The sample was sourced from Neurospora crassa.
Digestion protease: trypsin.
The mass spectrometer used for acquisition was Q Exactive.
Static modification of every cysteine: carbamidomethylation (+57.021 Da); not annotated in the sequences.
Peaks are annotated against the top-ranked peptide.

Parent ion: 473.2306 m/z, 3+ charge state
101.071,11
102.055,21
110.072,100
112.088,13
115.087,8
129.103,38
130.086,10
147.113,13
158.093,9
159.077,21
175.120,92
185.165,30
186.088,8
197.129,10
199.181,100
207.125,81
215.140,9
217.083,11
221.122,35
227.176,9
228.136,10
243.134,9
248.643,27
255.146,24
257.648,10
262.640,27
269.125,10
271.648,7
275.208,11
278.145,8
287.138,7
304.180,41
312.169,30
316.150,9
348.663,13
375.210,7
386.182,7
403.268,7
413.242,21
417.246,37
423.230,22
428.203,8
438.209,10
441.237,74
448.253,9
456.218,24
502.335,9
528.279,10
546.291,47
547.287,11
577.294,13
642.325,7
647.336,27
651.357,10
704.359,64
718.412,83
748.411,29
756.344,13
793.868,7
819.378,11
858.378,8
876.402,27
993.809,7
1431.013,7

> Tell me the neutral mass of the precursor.
Result 1416.670 Da; calc: (m/z − 1.00728) × 3.

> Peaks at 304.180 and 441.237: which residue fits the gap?
The residue mass of histidine (H) is 137.059, which matches the gap of 137.057.

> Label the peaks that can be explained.
175.120 -> y1 +R, 417.246 -> y3 +IE, 546.291 -> y4 +E, 647.336 -> y5 +T, 704.359 -> y6 +G, 819.378 -> y7 +D, 876.402 -> y8 +G, 304.180 -> b2 +RF, 441.237 -> b3 +H, 221.122 -> b3²⁺, 271.648 -> b4²⁺ +T, 386.182 -> b7²⁺ +GDG, 158.093 -> y1-NH3, 287.138 -> y2-NH3, 528.279 -> y4-H2O, 423.230 -> b3-H2O, 262.640 -> b4-H2O²⁺, 348.663 -> b6-H2O²⁺, 413.242 -> a3, 159.077 -> TG internal, 215.140 -> EI-CO internal, 243.134 -> EI internal, 102.055 -> imm. E, 110.072 -> imm. H, 112.088 -> imm. R-NH3

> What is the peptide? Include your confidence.
RFHTGDGTEIER 0.99

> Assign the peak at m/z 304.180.
m/z 304.180 corresponds to b2, i.e. the first 2 residues (RF), charge 1+.

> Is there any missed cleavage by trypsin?
The sequence shows 1: after R1.

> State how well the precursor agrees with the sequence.
The error is -3.3 ppm relative to the theoretical m/z of 473.2321.